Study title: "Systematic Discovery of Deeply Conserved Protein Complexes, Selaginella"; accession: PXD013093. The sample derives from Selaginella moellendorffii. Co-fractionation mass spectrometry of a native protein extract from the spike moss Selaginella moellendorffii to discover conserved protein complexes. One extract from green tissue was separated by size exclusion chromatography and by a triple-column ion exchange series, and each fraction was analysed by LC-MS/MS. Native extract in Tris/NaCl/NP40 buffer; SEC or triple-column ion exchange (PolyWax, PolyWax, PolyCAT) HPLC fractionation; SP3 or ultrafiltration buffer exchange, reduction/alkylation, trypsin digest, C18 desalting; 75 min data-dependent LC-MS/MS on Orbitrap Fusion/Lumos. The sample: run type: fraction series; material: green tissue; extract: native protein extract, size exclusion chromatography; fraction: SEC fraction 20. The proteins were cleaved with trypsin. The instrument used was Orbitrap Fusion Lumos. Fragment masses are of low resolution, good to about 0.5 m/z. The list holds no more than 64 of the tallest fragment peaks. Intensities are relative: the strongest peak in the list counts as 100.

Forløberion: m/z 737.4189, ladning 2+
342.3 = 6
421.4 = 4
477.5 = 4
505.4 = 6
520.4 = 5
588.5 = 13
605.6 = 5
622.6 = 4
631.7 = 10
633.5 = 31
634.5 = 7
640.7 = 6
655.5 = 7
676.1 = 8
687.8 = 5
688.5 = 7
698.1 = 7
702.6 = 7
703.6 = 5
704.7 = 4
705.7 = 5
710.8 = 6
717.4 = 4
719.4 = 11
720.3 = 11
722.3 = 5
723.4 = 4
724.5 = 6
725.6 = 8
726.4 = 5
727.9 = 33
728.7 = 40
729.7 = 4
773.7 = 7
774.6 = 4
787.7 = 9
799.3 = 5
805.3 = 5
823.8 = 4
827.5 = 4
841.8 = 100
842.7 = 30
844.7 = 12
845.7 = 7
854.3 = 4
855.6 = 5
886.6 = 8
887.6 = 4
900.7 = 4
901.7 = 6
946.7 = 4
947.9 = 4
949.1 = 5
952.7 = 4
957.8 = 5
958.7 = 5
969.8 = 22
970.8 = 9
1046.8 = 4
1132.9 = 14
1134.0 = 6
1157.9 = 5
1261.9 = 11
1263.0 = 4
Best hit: VIEYQPGVTAVGIK
ID confidence: near certain, 99%
Close rivals: none found
Mods: none
Share of listed intensity explained: 58%
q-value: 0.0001
Precursor neutral mass: 1472.823 Da
Order not fixed by the main ion series: V1-I2, P6-G7, T9-V11, G12-K14
Labelled peaks: 477.5 is a4, 505.4 is b4, 588.5 is y6, 605.6 is a5, 631.7 is y12^2, 633.5 is b5, 634.5 is b5 M+1, 702.6 is a6, 728.7 is p-18^2, 787.7 is b7, 823.8 is y9-18, 841.8 is y9, 842.7 is y9 M+1, 886.6 is b8, 887.6 is b8 M+1, 952.7 is y10-17, 969.8 is y10, 970.8 is y10 M+1, 1132.9 is y11, 1134.0 is y11 M+1, 1157.9 is b11, 1261.9 is y12, 1263.0 is y12 M+1